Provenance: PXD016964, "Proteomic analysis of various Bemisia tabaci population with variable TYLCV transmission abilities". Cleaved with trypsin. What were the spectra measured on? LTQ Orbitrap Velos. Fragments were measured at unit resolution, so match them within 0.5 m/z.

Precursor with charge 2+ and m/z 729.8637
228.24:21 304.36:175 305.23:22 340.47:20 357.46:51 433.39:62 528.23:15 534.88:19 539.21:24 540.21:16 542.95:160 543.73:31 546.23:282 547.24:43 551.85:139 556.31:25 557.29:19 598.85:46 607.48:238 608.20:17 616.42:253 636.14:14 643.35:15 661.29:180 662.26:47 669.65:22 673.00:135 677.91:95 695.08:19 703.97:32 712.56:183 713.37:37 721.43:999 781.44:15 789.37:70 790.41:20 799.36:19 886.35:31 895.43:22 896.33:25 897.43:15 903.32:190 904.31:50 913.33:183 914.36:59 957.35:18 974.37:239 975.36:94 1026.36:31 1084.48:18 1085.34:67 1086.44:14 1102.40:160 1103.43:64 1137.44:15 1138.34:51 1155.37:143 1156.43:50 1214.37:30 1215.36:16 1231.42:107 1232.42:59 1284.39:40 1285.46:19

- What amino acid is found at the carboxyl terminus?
  Arginine, written R.

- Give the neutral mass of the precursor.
  First m/z − 1.00728, then × 2: 1457.713 Da.

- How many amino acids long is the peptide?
  12 residues long.

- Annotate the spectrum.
  y4 546.23; y5 661.29; y6 789.37; y7 903.32; y8 974.37; y9 1102.40; y9^2 551.85; y10 1231.42; y10^2 616.42; y11^2 673.00; b2 228.24; b5 556.31; b8 913.33; b9 1026.36; b10 1155.37; b11 1284.39; y7-NH3 886.35; y9-NH3 1085.34; y9-H2O^2 542.95; y10-NH3 1214.37; y10-H2O^2 607.48; b5-NH3 539.21; b8-H2O 895.43; b8-NH3 896.33; b10-NH3 1138.34; y4 M+1 547.24; y5 M+1 662.26; y6 M+1 790.41; b8-NH3 M+1 897.43; y7 M+1 904.31; b8 M+1 914.36; y8 M+1 975.36; y9-NH3 M+1 1086.44; y9 M+1 1103.43; b10 M+1 1156.43; y10-NH3 M+1 1215.36; y10 M+1 1232.42; b11 M+1 1285.46

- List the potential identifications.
  1) NLEQANKDLEER, confident

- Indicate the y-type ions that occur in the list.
  y4, y5, y6, y7, y8, y9, y10 and y11.

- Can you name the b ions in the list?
  b2, b5, b8, b9, b10 and b11.

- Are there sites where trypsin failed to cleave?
  Cleavage did not occur after K7; the total is 1.

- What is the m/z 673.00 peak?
  The signal at m/z 673.00 is annotated y11^2: the last 11 residues (LEQANKDLEER), charge 2+.